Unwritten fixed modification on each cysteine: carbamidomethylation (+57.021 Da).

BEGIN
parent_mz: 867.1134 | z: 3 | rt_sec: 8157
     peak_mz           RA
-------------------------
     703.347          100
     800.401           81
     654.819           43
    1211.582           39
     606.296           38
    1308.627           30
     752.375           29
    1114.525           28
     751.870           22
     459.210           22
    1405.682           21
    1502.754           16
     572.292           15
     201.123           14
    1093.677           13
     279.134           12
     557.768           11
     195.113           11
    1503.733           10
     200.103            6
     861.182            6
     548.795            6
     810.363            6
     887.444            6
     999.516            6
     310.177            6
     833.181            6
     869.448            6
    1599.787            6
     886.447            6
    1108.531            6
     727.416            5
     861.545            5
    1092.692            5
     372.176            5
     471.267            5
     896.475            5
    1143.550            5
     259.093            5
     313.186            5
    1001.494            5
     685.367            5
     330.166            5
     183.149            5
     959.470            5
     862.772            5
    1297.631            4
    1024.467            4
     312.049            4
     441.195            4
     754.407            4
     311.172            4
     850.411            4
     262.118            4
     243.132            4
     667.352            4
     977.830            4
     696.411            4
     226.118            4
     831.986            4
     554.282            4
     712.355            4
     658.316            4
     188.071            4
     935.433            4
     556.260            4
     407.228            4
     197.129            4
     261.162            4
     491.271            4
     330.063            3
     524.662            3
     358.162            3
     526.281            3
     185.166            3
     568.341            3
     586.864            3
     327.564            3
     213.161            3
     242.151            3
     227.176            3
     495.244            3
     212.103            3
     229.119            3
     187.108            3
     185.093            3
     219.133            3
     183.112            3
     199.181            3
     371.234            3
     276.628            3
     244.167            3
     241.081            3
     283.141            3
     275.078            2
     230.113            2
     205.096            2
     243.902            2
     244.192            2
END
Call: SLEEILNSIPPPPPPAMTNEAGAPR via the M+1 peak, probability 90%
Modified residues: none
Formula: C114H184N30O37S
Theoretical neutral mass: 2597.3159 Da
Intensity explained: 69%
Cleavages seen: 13 of 24
Precursor neutral mass: 2598.318 Da (M+1 peak)
Order not shown by the fragments: S1-L2, N7-S8, P15-E20, A21-R25
Peak annotations: b2-H2O 183.112 | internal PP 195.113 | internal IL-CO 199.181 | internal AGA 200.103 | b2 201.123 | internal GAP 226.118 | internal IL 227.176 | internal EE-H2O 241.081 | internal LE 243.132 | internal EE 259.093 | b3 330.166 | internal LEE 372.176 | b4-H2O 441.195 | b4 459.210 | y5 471.267 | b5-H2O 554.282 | y11²⁺ 557.768 | b5 572.292 | y12²⁺ 606.296 | y13²⁺ 654.819 | b6 685.367 | y14²⁺ 703.347 | y15²⁺ 751.870 | y15²⁺+i 752.375 | y16²⁺ 800.401 | b8 886.447 | b8+i 887.444 | b9 999.516 | y11 1114.525 | y12 1211.582 | y13 1308.627 | y14 1405.682 | y15 1502.754 | y16 1599.787

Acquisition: Derived from Homo sapiens. The sample: material: cell lysate tryptic digest; method: 1D RP UHPLC-MS/MS, 180 min gradient. The protease here was trypsin. Fragmentation type: HCD.